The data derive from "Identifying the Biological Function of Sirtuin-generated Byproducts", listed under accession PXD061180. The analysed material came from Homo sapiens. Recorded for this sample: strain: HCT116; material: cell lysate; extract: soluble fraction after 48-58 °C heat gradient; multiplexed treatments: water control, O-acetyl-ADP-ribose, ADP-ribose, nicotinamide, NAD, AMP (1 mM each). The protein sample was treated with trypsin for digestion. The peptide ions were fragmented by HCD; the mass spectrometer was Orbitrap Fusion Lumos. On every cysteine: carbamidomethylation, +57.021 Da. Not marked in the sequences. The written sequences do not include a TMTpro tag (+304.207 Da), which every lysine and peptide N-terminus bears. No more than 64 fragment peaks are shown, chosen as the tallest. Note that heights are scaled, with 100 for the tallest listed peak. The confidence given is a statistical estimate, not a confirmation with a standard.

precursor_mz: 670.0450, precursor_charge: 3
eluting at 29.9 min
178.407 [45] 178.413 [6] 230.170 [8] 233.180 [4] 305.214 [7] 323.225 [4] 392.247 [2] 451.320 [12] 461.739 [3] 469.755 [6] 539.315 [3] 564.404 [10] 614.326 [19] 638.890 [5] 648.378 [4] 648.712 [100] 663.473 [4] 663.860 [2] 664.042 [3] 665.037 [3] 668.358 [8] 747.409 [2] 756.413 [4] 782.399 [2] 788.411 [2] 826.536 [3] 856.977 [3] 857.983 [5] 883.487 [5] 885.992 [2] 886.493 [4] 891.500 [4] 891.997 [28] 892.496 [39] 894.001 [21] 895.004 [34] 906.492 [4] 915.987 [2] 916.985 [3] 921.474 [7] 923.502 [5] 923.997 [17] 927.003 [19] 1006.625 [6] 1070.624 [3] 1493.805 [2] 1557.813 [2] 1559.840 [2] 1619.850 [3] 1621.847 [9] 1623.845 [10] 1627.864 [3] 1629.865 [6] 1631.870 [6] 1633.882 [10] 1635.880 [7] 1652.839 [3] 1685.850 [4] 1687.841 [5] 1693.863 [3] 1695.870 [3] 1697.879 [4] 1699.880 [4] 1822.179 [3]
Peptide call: SFENRPM(ox)YVLK 90%
Modified residues: oxidation on M7; Formula: C79[13C]14H148N18[15N]4O24S; Precursor error: +1.1 ppm; Bonds covered: 9 of 10; Organism: Homo sapiens; Precursor neutral mass: 2007.113 Da; Peptide ends: one end was not made by the enzyme; Residues the ladder does not order: P6-M7
Matched peaks: [(648.712, "parent-CH4SO+++"), (451.320, "y1+"), (564.404, "y2+"), (668.358, "b3+"), (305.214, "whole tag"), (921.474, "b5-NH3+"), (469.755, "b5++"), (1006.625, "y6-CH4SO+"), (663.473, "y3+"), (539.315, "b2+"), (664.042, "parent-H2O+++"), (826.536, "y4+"), (1070.624, "y6+"), (782.399, "b4+"), (392.247, "b1+"), (1493.805, "b10-CH4SO+"), (1557.813, "b10+")]